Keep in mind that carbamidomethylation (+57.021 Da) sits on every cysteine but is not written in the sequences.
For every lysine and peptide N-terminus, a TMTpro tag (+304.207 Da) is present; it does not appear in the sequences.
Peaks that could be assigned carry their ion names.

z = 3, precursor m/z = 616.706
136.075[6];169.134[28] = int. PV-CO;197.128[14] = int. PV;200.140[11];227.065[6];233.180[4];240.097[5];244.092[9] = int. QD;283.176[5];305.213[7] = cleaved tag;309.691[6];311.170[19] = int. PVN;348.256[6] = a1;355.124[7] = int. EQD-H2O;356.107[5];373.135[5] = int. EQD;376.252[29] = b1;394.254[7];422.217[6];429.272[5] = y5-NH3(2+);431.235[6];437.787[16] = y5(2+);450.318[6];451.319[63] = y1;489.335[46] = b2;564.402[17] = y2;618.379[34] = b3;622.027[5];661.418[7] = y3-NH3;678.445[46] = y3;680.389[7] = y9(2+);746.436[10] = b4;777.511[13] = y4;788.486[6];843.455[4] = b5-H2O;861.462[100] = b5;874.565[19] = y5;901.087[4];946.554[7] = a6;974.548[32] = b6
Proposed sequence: ALEQDLPVNIK
Confidence: 99%
Modifications: only the fixed ones; Monoisotopic mass: 1847.1013 Da; Cleavages seen: 10 of 10; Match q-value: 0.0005; Organism: Homo sapiens; Order not fixed by the main ion series: none

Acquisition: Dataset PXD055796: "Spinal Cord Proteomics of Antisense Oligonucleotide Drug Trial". Biological source: Homo sapiens. Conditions of this sample: run type: fraction series; material: spinal cord tissue; extract: high-pH reversed-phase peptide fraction; fraction: 86. Digestion: trypsin. MS instrument: Orbitrap Astral | fragmentation: HCD.